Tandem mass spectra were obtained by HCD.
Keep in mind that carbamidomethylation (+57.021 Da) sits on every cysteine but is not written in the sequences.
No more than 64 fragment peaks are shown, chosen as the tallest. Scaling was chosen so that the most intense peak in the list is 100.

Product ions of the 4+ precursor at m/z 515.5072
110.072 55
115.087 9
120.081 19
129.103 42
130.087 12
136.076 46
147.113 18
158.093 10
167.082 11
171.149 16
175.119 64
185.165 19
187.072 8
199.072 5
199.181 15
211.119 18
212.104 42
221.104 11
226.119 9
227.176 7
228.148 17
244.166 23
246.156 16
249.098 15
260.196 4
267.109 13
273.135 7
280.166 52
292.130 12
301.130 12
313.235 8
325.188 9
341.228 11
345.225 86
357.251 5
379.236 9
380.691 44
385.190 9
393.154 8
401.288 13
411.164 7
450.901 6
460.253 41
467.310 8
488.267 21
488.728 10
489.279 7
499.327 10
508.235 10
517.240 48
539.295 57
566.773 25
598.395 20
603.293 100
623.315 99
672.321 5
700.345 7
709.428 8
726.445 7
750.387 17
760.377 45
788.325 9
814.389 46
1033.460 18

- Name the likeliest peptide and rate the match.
  SRIMDPNIVGSEHYDVAR (confident, 99%)

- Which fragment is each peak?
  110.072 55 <immonium H>
115.087 9 <unassigned>
120.081 19 <unassigned>
129.103 42 <unassigned>
130.087 12 <unassigned>
136.076 46 <immonium Y>
147.113 18 <unassigned>
158.093 10 <y1-NH3>
167.082 11 <unassigned>
171.149 16 <unassigned>
175.119 64 <y1>
185.165 19 <unassigned>
187.072 8 <unassigned>
199.072 5 <unassigned>
199.181 15 <unassigned>
211.119 18 <unassigned>
212.104 42 <internal PN>
221.104 11 <unassigned>
226.119 9 <unassigned>
227.176 7 <unassigned>
228.148 17 <y2-H2O>
244.166 23 <unassigned>
246.156 16 <y2>
249.098 15 <internal EH-H2O>
260.196 4 <unassigned>
267.109 13 <internal EH>
273.135 7 <internal HY-CO>
280.166 52 <unassigned>
292.130 12 <unassigned>
301.130 12 <internal HY>
313.235 8 <unassigned>
325.188 9 <internal PNI>
341.228 11 <unassigned>
345.225 86 <y3>
357.251 5 <unassigned>
379.236 9 <unassigned>
380.691 44 <y6²⁺>
385.190 9 <unassigned>
393.154 8 <unassigned>
401.288 13 <unassigned>
411.164 7 <internal GSEH>
450.901 6 <unassigned>
460.253 41 <y4>
467.310 8 <unassigned>
488.267 21 <b4>
488.728 10 <y8²⁺>
489.279 7 <unassigned>
499.327 10 <unassigned>
508.235 10 <y9-H2O²⁺>
517.240 48 <y9²⁺>
539.295 57 <unassigned>
566.773 25 <y10²⁺>
598.395 20 <unassigned>
603.293 100 <b5>
623.315 99 <y5>
672.321 5 <unassigned>
700.345 7 <b6>
709.428 8 <unassigned>
726.445 7 <unassigned>
750.387 17 <unassigned>
760.377 45 <y6>
788.325 9 <unassigned>
814.389 46 <b7>
1033.460 18 <unassigned>

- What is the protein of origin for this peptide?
  ATP synthase F(1) complex subunit beta, mitochondrial (ATP5F1B, P06576), residues 405 to 422.

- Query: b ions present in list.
  b4, b5, b6 and b7.